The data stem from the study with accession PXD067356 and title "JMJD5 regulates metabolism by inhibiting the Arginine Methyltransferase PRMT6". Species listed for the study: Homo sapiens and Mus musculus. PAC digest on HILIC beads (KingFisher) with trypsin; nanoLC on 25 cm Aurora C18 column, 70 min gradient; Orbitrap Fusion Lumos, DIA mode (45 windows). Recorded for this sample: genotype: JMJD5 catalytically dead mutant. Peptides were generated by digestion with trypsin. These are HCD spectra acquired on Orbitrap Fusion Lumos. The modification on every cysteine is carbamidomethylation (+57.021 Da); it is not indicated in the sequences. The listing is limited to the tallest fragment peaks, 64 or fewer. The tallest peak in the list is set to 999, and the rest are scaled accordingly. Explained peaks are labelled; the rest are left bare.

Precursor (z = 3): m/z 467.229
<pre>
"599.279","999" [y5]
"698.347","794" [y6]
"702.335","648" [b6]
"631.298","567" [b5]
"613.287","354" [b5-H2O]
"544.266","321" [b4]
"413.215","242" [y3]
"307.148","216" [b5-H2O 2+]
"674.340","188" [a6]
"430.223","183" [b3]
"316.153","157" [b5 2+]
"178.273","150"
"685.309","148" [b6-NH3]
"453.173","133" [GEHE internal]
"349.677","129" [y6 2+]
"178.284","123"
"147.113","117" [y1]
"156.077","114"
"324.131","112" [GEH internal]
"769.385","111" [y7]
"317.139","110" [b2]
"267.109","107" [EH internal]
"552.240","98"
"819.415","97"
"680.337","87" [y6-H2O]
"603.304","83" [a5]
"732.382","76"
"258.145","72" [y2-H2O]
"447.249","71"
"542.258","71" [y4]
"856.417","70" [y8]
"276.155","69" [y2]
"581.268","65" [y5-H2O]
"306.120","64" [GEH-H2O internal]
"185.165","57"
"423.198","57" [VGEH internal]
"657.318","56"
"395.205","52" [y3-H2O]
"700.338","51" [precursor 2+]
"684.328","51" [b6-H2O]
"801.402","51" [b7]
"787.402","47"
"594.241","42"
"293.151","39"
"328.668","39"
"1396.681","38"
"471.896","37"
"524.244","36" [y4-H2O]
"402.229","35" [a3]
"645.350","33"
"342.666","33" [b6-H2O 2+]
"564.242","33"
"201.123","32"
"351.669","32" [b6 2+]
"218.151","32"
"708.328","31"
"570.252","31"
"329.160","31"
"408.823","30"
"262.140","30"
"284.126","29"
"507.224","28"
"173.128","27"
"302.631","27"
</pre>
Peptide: RCLNSAVGEHEK (confident, 99%)
Theoretical neutral mass: 1398.6674 Da
Share of listed intensity explained: 82%
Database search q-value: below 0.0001
Protein's organism: Homo sapiens